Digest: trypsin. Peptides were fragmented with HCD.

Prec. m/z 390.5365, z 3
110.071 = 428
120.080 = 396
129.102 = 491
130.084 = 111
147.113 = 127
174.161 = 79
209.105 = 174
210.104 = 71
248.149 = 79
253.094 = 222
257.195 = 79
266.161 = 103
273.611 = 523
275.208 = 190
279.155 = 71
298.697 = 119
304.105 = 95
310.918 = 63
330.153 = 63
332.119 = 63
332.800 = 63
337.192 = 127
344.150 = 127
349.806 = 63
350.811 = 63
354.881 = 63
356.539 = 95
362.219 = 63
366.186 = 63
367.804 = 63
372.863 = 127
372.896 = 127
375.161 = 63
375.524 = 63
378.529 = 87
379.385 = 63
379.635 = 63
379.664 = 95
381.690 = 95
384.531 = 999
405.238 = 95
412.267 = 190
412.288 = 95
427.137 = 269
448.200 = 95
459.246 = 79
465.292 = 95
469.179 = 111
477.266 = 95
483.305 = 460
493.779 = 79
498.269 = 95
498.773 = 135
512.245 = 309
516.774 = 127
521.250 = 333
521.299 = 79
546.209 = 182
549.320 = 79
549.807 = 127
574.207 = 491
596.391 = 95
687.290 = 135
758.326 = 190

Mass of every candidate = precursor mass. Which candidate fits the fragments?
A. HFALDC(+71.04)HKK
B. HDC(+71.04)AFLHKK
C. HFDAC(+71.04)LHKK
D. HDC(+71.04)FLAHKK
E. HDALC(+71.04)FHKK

D, namely HDC(+71.04)FLAHKK.

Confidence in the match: 0.90
Assigned peaks: 384.531 p-H2O+++, 129.102 y1-H2O, 574.207 b4, 483.305 y4, 110.071 H immonium, 120.080 F immonium, 512.245 b8++, 427.137 b3, 253.094 b2, 275.208 y2, 412.267 y3, 758.326 b6, 546.209 a4, 209.105 int(AH), 687.290 b5, 147.113 y1, 344.150 b5++, 516.774 y8++, 298.697 y5++, 130.084 y1-NH3, 266.161 int(HK), 379.664 b6++, 448.200 b7++, 465.292 y4-H2O, 596.391 y5, 257.195 y2-H2O, 459.246 y7++